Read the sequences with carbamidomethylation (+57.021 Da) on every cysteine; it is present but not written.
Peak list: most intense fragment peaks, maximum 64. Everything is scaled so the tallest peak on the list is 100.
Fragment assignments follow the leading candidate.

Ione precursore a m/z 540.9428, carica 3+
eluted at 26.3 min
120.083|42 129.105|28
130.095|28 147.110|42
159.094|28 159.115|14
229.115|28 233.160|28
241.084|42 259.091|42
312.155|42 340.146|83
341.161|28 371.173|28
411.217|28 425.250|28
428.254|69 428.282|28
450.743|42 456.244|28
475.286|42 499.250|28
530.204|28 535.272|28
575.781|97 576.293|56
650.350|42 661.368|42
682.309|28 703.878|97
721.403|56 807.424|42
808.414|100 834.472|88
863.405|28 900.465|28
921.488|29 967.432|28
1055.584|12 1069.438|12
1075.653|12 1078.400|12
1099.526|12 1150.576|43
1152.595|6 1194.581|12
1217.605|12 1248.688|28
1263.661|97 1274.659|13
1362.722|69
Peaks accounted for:
m/z 147.110: y1
m/z 475.286: y4
m/z 808.414: y7
m/z 921.488: y8
m/z 1150.576: y10
m/z 575.781: y10++
m/z 1263.661: y11
m/z 1362.722: y12
m/z 259.091: b2
m/z 241.084: b2-H2O
m/z 340.146: b3-H2O
m/z 682.309: b6-H2O
m/z 535.272: precursor-NH3+++
m/z 229.115: int EV
m/z 456.244: int EVLN
m/z 120.083: immonium F
Proposed peptides:
1. EEVLNDIFDAAKEK 0.99
Modifications: none | Chemical formula: C71H113N17O26 | Error: +1.4 ppm | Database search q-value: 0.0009 | Precursor neutral mass: 1619.807 Da

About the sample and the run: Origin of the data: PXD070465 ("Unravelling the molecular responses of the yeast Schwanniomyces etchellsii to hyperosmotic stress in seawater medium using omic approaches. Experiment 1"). Schwanniomyces etchellsii was grown in freshwater-based (YPD) or seawater-based (SW-YPD) medium and sampled at different growth stages. Proteomes were compared to find molecular features behind its halotolerance. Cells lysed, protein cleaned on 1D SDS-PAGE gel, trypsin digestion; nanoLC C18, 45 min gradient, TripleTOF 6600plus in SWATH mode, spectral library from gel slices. Recorded for this sample: organism: Schwanniomyces etchellsii; strain: CECT 11406; material: yeast cells. Proteins were cut into peptides with trypsin. The measurements were made on TripleTOF 6600+.